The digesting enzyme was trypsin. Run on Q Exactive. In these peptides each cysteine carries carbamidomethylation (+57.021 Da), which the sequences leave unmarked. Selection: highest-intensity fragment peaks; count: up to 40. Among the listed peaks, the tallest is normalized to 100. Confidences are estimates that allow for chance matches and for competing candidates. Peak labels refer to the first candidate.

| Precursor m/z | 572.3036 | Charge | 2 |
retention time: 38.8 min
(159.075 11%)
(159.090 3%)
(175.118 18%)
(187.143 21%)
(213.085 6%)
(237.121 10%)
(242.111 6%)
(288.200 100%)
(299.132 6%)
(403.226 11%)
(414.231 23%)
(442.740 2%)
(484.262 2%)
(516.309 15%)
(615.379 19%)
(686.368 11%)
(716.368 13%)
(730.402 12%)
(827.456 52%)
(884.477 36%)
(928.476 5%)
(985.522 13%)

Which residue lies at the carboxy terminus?
Arginine (R).

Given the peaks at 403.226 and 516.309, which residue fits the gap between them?
Observed 113.083, residue mass 113.084, matched to leucine or isoleucine (L/I).

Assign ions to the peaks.
b2+ = 159.075, y1+ = 175.118, internal PD = 213.085, b3-H2O+ = 242.111, y2+ = 288.200, b4-H2O+ = 299.132, y3+ = 403.226, y7++ = 414.231, y8++ = 442.740, y9-H2O++ = 484.262, y4+ = 516.309, y5+ = 615.379, y6+ = 730.402, y7+ = 827.456, y8+ = 884.477, y9+ = 985.522

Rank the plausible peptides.
GTTGPDVIDIR
Estimated probability: 0.99

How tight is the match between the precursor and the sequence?
Error in ppm: -0.4 (calculated m/z 572.3039).

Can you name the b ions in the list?
b2.

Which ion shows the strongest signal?
The identity of the m/z 288.200 peak is y2+: the last 2 residues (IR), charge 1+.

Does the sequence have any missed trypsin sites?
None.